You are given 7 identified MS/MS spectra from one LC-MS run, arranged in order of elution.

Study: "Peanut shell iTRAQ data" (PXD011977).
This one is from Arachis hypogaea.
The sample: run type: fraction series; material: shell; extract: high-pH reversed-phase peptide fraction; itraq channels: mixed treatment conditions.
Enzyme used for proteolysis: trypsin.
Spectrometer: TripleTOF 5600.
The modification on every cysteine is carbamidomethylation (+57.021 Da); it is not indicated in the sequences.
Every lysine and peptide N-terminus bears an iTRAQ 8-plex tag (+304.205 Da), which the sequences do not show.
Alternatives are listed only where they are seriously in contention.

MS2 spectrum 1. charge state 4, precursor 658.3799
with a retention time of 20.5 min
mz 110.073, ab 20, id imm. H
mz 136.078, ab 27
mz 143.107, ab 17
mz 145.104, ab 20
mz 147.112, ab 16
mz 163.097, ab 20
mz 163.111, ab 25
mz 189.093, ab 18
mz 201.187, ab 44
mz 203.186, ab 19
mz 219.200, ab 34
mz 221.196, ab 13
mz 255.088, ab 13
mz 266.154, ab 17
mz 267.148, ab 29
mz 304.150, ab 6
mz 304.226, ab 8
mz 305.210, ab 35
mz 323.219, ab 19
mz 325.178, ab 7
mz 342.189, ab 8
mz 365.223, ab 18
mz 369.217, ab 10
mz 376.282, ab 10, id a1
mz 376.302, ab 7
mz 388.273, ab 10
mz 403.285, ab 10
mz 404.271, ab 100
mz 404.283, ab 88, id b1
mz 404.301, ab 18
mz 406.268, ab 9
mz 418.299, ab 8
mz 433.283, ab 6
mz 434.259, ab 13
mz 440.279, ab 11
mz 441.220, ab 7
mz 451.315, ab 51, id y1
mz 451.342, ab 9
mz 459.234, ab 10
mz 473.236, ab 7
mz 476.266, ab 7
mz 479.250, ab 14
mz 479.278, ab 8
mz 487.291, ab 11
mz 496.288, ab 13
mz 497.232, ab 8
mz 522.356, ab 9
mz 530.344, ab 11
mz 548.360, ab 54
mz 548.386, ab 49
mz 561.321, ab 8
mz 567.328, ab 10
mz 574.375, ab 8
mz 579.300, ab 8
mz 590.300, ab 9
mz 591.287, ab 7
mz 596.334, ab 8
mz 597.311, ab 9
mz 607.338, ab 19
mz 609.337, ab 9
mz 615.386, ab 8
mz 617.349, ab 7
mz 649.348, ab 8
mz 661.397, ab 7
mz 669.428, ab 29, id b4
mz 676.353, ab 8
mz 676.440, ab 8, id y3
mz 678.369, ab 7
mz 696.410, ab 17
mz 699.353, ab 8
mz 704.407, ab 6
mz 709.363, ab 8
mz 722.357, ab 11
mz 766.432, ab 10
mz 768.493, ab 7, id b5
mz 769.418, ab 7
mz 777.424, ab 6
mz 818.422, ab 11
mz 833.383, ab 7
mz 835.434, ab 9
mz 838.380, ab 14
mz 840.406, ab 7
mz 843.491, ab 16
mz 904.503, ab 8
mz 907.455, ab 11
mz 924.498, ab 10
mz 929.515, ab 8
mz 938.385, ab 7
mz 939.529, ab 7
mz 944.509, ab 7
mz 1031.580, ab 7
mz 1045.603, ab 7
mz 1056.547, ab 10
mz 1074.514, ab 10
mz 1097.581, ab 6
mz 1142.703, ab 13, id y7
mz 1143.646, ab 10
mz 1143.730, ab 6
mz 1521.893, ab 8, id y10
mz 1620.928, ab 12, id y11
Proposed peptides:
1) VPPAVNQVELHPQLQQPK	good

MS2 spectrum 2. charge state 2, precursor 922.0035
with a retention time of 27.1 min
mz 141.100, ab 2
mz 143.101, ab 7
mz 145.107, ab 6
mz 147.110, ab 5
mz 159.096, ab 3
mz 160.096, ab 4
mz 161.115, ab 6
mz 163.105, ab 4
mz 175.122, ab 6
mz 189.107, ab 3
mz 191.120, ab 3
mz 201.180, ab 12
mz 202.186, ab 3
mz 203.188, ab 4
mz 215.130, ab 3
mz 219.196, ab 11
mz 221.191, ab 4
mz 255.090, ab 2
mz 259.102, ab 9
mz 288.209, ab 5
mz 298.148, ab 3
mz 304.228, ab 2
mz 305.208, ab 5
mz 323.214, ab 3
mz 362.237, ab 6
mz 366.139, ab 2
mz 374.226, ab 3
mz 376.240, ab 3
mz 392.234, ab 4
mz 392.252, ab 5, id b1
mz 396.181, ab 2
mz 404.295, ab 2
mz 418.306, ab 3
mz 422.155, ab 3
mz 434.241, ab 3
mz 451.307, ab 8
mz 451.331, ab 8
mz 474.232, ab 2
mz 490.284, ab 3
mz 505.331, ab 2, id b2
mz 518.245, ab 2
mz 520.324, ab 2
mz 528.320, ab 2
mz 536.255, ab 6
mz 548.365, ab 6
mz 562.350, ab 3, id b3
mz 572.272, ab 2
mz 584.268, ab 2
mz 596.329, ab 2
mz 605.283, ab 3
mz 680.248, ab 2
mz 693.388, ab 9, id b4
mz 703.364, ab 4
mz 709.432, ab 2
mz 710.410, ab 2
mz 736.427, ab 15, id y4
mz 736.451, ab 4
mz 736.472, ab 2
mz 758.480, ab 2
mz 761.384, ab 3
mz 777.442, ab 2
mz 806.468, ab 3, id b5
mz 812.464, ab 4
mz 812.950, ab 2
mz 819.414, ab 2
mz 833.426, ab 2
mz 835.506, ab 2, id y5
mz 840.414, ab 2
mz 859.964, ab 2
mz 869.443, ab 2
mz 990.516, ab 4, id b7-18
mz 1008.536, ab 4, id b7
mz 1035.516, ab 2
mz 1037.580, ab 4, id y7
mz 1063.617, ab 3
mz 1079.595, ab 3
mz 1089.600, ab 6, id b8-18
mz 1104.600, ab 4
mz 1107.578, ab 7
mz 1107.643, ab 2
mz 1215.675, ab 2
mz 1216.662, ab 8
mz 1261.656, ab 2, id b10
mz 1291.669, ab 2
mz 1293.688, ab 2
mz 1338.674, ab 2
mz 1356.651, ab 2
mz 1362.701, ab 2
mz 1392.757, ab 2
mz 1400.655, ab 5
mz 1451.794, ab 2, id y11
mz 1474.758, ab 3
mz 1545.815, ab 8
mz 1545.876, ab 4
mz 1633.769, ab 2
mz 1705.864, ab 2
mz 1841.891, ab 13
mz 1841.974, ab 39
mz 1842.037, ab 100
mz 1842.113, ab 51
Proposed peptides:
1) SIGMIDSVPGMK	good

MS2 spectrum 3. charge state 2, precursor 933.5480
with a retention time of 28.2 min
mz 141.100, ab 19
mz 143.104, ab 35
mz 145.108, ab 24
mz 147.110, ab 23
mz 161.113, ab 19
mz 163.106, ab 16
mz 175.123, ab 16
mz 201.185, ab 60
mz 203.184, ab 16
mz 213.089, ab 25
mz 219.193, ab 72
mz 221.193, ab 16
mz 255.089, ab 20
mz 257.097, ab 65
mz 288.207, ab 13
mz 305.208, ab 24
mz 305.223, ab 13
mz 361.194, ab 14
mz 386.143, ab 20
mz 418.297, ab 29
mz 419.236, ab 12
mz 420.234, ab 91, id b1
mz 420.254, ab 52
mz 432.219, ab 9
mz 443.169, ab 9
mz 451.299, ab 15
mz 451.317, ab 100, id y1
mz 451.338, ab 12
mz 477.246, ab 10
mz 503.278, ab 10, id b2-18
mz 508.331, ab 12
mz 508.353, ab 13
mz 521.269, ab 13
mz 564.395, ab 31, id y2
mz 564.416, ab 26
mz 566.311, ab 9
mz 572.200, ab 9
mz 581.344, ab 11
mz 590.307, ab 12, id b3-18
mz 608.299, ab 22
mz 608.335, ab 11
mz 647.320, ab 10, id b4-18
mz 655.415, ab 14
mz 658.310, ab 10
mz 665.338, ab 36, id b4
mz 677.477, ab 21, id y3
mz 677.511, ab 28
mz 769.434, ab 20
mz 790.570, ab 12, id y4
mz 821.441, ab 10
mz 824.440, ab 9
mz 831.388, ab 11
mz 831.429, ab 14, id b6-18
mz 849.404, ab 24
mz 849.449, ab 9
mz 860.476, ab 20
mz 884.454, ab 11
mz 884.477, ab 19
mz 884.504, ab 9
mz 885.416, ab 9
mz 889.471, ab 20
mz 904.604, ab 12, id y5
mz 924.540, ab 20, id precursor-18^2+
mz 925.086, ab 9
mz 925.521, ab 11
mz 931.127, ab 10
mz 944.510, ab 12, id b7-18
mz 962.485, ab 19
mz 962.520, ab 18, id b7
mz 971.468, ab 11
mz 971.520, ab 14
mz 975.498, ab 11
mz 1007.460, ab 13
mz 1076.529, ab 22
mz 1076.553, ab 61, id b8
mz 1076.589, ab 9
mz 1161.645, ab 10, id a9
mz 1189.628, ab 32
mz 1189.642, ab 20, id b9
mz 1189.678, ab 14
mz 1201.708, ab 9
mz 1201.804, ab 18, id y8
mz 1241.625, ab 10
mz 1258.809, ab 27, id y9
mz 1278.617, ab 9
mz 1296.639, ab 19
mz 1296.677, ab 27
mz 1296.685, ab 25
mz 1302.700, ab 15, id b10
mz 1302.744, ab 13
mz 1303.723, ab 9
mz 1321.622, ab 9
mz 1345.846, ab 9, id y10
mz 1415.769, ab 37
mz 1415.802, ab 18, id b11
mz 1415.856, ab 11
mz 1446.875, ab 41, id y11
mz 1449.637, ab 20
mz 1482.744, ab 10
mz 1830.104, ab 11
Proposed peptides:
1) DTSGPSLNILIK	firm

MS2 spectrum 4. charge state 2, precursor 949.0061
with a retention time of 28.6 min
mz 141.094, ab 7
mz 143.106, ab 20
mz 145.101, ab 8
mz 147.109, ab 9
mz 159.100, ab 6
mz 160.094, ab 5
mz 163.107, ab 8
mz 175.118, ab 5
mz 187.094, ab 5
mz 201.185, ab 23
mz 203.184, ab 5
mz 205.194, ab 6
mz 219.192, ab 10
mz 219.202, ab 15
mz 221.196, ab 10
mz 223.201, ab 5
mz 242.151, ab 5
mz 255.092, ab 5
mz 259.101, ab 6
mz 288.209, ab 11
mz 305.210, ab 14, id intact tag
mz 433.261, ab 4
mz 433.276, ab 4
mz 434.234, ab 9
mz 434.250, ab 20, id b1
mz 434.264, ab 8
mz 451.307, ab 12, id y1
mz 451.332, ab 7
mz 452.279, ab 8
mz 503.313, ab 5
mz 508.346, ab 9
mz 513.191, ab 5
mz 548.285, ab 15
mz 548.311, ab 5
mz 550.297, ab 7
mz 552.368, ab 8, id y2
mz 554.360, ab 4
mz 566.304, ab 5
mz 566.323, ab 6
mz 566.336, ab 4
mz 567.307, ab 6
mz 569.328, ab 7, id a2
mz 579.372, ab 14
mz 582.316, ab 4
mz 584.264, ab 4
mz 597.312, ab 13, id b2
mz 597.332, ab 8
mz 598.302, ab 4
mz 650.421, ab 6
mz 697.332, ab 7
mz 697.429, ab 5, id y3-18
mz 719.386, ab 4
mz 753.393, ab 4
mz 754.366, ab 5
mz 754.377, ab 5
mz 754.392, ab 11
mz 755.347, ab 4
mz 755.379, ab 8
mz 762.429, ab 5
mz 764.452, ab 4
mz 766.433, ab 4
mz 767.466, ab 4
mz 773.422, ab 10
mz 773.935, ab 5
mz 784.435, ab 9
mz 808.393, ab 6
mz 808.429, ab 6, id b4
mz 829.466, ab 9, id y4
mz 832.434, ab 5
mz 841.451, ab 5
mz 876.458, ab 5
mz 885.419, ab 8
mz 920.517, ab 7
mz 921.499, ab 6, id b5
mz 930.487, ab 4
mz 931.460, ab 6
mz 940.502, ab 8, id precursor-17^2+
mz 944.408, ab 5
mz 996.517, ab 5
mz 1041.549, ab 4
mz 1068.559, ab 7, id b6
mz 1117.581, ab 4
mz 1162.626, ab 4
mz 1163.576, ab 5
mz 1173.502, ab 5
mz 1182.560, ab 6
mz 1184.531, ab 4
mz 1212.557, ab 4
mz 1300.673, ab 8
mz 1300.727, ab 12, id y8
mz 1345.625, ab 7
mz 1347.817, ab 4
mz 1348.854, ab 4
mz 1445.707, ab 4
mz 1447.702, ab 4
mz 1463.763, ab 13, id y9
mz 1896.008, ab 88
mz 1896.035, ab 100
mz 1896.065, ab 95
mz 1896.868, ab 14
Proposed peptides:
1) EYPNLFNYTK	good

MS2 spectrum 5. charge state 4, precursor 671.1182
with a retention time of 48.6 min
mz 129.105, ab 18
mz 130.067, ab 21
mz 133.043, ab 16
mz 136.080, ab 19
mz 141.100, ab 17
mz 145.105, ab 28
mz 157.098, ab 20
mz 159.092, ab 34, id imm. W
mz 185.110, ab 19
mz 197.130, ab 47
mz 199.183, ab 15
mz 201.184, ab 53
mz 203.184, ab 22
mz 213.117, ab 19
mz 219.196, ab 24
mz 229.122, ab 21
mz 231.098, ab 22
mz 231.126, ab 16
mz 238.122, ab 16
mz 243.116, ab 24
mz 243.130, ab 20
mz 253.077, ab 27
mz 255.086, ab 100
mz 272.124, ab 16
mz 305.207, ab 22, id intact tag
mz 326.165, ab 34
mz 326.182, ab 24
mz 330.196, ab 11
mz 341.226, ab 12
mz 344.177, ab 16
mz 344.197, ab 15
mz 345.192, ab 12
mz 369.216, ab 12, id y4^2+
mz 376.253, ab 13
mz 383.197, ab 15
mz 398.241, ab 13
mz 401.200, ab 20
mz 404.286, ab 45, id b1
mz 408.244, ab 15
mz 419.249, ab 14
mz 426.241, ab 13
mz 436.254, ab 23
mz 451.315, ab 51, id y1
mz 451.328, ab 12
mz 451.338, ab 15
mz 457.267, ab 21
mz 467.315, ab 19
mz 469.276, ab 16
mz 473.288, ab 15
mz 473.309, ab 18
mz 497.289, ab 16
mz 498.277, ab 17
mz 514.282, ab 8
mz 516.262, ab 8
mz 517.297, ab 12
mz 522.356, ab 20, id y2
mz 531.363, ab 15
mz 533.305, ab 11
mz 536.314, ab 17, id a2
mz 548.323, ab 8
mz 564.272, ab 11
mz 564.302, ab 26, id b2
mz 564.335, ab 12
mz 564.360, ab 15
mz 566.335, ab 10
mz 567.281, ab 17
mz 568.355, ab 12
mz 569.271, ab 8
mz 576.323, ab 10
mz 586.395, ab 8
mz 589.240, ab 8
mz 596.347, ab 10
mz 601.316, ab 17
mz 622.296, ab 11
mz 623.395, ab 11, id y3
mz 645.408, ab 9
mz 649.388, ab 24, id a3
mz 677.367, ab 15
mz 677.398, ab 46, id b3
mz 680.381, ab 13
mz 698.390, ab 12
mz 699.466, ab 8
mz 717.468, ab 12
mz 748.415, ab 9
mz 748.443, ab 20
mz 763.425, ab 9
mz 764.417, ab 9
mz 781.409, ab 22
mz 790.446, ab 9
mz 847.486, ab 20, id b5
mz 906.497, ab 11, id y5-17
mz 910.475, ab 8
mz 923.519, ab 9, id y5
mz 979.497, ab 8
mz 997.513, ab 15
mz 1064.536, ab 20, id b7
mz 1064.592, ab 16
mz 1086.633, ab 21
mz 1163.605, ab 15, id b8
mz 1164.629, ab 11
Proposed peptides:
1) VCLLGCGVPTGLGAVWNTAK	firm

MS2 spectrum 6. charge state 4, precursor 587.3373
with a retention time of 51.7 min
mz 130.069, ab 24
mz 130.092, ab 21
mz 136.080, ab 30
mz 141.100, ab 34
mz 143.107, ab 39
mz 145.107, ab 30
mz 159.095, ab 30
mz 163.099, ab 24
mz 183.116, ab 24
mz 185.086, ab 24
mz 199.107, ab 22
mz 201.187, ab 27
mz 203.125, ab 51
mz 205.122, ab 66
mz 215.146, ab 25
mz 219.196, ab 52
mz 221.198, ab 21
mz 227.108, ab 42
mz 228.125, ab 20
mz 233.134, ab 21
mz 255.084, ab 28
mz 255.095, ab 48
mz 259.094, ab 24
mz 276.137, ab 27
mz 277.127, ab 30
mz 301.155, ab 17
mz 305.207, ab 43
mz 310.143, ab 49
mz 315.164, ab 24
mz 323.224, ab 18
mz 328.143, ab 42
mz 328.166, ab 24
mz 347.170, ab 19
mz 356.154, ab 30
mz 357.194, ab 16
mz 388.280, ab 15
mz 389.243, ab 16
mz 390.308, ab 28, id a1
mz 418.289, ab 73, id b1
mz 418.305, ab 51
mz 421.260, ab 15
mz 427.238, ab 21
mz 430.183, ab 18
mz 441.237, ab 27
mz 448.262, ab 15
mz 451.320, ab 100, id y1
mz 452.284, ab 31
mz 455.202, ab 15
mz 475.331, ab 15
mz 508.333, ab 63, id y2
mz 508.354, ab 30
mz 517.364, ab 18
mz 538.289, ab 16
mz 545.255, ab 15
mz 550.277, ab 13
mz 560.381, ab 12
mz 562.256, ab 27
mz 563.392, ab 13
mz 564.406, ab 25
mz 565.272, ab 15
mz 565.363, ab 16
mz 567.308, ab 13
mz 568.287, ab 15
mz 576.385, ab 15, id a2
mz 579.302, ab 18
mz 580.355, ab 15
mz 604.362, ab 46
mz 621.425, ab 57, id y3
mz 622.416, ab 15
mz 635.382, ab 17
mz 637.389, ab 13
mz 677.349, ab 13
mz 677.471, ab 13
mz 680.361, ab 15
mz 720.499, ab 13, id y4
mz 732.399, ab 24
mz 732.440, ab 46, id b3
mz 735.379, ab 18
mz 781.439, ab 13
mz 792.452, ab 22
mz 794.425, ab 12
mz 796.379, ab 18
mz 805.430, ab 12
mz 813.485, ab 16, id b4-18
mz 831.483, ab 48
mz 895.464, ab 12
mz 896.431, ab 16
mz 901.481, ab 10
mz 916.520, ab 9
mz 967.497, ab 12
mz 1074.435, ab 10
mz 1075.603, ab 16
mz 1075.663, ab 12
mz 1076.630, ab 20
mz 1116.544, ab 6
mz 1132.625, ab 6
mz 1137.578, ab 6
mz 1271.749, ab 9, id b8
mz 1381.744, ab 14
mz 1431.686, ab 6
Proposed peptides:
1) LWQVPETLPEEVLGK	firm

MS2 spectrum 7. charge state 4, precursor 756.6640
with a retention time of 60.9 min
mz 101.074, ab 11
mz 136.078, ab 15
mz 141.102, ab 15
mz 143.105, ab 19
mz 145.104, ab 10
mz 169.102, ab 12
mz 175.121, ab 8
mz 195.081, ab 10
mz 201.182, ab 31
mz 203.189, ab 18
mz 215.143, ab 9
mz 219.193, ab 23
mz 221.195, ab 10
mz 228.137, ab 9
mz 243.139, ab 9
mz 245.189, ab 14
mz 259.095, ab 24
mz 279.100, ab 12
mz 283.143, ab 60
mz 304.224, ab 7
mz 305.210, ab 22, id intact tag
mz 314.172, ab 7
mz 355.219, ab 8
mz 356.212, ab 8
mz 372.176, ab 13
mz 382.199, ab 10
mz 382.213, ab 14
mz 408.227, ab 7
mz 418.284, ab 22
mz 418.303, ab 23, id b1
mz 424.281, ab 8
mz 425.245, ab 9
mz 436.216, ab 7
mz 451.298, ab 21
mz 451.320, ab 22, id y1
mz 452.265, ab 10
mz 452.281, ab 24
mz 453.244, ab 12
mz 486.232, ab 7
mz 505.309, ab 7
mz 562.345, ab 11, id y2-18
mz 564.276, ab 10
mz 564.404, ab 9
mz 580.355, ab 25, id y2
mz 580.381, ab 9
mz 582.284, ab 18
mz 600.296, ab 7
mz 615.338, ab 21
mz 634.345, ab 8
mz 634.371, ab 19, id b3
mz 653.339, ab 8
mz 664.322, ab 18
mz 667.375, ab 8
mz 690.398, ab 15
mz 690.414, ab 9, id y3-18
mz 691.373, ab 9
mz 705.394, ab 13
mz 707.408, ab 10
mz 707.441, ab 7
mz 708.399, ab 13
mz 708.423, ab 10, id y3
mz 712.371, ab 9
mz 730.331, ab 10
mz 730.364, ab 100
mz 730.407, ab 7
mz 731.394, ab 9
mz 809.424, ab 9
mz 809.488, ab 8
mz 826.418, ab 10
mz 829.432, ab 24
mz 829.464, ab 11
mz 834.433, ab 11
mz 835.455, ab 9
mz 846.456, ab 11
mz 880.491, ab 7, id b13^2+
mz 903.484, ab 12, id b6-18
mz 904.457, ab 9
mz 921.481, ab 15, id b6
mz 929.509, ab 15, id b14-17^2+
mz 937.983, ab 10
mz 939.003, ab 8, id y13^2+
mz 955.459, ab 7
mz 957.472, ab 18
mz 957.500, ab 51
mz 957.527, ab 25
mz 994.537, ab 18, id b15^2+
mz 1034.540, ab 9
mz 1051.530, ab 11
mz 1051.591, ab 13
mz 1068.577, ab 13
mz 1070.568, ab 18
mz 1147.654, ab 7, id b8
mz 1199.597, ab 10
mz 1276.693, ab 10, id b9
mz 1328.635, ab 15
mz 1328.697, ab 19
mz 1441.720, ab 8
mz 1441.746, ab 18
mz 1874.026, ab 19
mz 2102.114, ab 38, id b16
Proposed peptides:
1) LSEAESLLEIVRDDLNLTQEK	firm